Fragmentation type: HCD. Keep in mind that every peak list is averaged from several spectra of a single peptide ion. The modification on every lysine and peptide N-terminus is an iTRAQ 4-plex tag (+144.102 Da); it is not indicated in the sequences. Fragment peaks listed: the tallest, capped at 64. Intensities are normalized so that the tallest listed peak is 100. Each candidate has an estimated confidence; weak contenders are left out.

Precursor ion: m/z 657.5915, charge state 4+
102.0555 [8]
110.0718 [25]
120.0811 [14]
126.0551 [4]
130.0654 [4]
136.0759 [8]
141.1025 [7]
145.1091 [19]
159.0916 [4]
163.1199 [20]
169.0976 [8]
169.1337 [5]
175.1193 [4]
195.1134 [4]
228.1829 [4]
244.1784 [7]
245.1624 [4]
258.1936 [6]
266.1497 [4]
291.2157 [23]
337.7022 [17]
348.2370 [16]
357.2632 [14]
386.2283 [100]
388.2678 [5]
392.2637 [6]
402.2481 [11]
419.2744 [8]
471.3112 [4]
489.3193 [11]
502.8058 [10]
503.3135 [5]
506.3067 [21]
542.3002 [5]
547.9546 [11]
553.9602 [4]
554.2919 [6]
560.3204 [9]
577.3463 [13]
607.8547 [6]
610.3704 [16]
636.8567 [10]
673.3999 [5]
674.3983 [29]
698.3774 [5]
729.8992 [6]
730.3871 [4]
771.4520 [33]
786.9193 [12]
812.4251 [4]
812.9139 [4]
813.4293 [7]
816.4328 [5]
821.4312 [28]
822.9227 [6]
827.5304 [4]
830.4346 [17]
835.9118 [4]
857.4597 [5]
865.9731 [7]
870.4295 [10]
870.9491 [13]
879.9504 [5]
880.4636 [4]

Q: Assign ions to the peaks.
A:
291.2157,y_1 +K
348.2370,y_2 +G
419.2744,y_3 +A
506.3067,y_4 +S
577.3463,y_5 +A
674.3983,y_6 +P
337.7022,y_6++
771.4520,y_7 +P
386.2283,y_7++
258.1936,b_1 +L
560.3204,b_4 +SSQ
673.3999,b_5 +L
835.9118,b_11++
402.2481,y_3-NH3
542.3002,b_4-H2O
636.8567,b_9-H3PO4++
729.8992,b_10-H3PO4++
786.9193,b_11-H3PO4++
830.4346,b_12-H3PO4++
141.1025,int(PA-CO)
169.0976,int(PA)
195.1134,int(PP)
266.1497,int(PPA)
102.0555,imm(E)
159.0916,imm(W)
145.1091,tag ion

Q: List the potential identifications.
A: {"LSSQLS[+79.9663]EEKWNSVPPASAGK": "95%"}

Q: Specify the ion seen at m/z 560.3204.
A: That peak, m/z 560.3204, is b_4: the first 4 residues (LSSQ), charge 1+.

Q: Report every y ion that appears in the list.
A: y1, y2, y3, y4, y5, y6 and y7.

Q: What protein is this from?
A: Protein LYRIC (Mtdh, Q80WJ7), residues 292 to 311.